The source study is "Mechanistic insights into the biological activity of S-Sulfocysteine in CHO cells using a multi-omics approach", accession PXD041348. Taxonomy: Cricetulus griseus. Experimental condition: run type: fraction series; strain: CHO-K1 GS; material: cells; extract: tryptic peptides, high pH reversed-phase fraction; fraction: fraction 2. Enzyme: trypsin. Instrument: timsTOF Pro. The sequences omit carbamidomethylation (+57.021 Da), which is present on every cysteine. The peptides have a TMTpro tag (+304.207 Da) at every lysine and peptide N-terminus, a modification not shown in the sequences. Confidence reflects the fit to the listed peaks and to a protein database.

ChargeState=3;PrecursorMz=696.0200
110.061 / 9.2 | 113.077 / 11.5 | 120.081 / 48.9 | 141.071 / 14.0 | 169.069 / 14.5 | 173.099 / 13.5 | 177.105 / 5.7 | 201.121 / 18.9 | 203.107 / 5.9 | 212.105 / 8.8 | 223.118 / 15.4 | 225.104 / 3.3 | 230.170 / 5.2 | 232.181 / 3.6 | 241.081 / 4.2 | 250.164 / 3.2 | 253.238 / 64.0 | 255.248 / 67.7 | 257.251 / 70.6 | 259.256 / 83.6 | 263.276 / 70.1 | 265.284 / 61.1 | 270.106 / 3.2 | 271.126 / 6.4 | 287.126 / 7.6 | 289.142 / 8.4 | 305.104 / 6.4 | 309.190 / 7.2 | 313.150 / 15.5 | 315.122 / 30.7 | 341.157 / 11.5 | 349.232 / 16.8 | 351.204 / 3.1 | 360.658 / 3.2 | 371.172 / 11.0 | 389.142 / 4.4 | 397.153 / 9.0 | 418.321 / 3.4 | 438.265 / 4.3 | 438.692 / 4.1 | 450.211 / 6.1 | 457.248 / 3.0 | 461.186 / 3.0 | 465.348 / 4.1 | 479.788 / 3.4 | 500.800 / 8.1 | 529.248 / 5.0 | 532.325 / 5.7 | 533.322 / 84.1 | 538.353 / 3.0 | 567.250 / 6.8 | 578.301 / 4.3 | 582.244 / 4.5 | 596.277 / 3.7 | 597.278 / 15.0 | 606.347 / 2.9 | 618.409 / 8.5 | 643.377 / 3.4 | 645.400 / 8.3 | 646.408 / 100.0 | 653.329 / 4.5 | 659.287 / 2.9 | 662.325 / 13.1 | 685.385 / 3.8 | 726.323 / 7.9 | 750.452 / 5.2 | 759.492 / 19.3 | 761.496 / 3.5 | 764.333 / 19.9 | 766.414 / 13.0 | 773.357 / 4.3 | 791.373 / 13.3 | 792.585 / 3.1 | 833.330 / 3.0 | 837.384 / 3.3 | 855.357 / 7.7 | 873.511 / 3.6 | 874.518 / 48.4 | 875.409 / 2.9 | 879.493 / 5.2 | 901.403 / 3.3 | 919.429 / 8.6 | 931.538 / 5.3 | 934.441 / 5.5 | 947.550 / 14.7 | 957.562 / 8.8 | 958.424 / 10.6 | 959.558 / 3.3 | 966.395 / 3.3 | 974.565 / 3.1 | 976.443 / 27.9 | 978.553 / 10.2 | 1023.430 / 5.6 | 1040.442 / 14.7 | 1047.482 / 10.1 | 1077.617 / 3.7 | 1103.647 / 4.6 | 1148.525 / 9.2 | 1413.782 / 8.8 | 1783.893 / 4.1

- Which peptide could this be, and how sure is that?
  #1 LDILDTAGQEEFGAM(ox)R | secure, 99%

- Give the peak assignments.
  120.081: imm F; 450.211: y4; 533.322: b2; 597.278: y5; 618.409: a3; 646.408: b3; 662.325: y6-CH4SO; 726.323: y6; 759.492: b4; 855.357: y7; 874.518: b5; 919.429: y8-CH4SO; 957.562: b6-H2O; 966.395: y8-NH3; 976.443: y9-CH4SO; 1040.442: y9; 1047.482: y10-CH4SO; 1148.525: y11-CH4SO

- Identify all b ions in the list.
  b2, b3, b4 and b5.

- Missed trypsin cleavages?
  No.

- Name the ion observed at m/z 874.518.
  m/z 874.518 is b5: the first 5 residues (LDILD), charge 1+.